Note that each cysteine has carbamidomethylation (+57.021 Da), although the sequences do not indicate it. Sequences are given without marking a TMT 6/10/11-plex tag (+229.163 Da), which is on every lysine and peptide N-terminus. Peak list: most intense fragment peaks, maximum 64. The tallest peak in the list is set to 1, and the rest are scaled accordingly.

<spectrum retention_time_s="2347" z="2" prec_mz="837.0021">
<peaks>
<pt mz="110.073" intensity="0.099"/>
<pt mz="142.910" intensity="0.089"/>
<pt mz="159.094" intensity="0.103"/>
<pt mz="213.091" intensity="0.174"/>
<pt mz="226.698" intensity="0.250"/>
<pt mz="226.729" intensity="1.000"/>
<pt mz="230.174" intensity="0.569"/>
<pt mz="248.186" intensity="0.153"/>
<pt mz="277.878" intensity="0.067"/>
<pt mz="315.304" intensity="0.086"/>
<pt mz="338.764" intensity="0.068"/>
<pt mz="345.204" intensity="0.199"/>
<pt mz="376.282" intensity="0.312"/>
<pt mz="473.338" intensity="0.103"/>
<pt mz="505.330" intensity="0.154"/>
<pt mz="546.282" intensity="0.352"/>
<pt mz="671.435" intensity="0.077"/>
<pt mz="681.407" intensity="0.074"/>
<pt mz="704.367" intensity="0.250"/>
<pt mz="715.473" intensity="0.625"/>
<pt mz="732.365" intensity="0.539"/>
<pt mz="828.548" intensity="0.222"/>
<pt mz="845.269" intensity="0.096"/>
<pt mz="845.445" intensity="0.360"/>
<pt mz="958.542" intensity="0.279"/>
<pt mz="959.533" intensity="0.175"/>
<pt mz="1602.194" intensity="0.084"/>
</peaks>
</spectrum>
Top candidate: DSNWILPIEK, 0.99
PTMs: only the fixed ones
Elemental formula: C72[13C]8H127N15[15N]2O21
Calculated mass: 1671.9602 Da
Mass error: +17.6 ppm
Intensity explained: 63%
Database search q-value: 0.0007
Measured neutral mass: 1671.990 Da
Fragment assignments:
715.47 → y4
230.17 → intact tag
732.37 → b4
845.45 → b5
546.28 → b3
376.28 → y1
958.54 → b6
704.37 → a4
828.55 → y5
345.20 → b1
959.53 → b6+i
505.33 → y2
159.09 → imm W

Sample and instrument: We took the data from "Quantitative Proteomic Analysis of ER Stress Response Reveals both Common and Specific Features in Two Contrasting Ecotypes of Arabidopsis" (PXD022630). Species sampled: Arabidopsis thaliana. Sample details: material: whole seedlings. The protease here was trypsin. Instrument: Q Exactive; fragmentation: HCD.